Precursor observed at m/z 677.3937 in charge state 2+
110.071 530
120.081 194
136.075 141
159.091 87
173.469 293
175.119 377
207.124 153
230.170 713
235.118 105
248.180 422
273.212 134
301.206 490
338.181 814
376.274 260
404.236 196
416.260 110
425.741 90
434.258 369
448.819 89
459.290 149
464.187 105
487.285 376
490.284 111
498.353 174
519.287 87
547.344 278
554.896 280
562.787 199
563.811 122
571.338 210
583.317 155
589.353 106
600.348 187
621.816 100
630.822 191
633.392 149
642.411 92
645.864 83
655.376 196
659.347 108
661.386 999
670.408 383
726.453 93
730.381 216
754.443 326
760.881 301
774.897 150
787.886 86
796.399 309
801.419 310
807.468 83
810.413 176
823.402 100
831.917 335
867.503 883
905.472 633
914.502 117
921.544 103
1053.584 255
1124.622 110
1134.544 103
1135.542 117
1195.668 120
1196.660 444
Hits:
1) [+229.1629]-AWPAVPQSLR 99%
Modifications: a TMT 6/10/11-plex tag on the N-terminus
Chemical formula: C60[13C]4H101N16[15N]O15
Bond coverage: 5 of 9
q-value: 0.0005
Protein match: Putative FAD binding protein (CTHT_0047620, G0SAS8)
Residues: 164-173
Species: Chaetomium thermophilum
Precursor neutral mass: 1352.773 Da
Identified fragments: 159.09 (imm W) | 175.12 (y1+) | 230.17 (cleaved tag) | 273.21 (a1+) | 301.21 (b1+) | 425.74 (y8-NH3++) | 434.26 (y8++) | 459.29 (a2+) | 487.29 (b2+) | 583.32 (y5-NH3+) | 600.35 (y5+) | 655.38 (b4+) | 726.45 (a5+) | 754.44 (b5+) | 867.50 (y8+) | 1053.58 (y9+)
Probable second peptide in the scan: [+229.1629]-GFLNPHNDPEILDYR (3+), giving 338.18 (y2+) | 547.34 (b3+) | 661.39 (b4+) | 905.47 (y7+) | 1134.54 (y9+)

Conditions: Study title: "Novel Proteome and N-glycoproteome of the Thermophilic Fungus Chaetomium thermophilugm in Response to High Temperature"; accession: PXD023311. The biological source of the sample is Thermochaetoides thermophila. Conditions of this sample: strain: CGMCC 3.17990; material: mycelium; medium: CCM medium; time: 3 days growth; temperature: 30, 50 and 55 °C mixed in one TMT set; fraction: 13. The proteins underwent trypsin digestion. Fragmentation was carried out by HCD, with Q Exactive Plus as the instrument.